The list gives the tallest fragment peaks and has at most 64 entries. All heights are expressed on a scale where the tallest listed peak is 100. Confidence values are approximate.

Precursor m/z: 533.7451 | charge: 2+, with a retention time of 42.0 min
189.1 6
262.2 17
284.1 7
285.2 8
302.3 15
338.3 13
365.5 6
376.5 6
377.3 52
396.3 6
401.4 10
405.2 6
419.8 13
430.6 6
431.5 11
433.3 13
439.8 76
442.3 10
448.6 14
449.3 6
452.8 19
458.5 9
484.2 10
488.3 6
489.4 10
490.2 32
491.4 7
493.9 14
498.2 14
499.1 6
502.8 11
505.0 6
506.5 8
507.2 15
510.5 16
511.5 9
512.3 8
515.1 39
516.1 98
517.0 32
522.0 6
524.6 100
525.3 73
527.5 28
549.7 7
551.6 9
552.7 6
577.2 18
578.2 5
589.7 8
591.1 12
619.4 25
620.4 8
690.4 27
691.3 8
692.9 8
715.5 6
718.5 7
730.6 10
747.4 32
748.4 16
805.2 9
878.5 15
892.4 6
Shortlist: {"TC[Carbamidomethyl]GEELTTR": "near certain, 99%"}
Mods: carbamidomethylation on C2; Molecular formula: C41H71N13O18S; Precursor error: -0.4 ppm; Share of listed intensity explained: 27%; Protein's organism: Mus musculus
Ion assignments: 262.2 (b2); 377.3 (y3); 490.2 (y4); 491.4 (y4 13C); 524.6 (precursor-18^2); 577.2 (b5); 578.2 (b5 13C); 619.4 (y5); 620.4 (y5 13C); 690.4 (b6); 691.3 (b6 13C); 892.4 (b8)

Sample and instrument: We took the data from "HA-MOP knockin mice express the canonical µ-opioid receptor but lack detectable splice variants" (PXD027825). This sample is of Mus musculus origin. Conditions of this sample: material: brain HA immunoprecipitate, HA-MOP gel band; genotype: HA-MOP knock-in (HA-tagged Oprm1); treatment: fentanyl; dose: 300 µg/kg i.p; time: 15 min; extract: anti-HA immunoprecipitation, in-gel tryptic digest. Digested with trypsin. Note that the data were acquired on LTQ Orbitrap Velos with CID fragmentation. Fragment masses are of low resolution, good to about 0.5 m/z.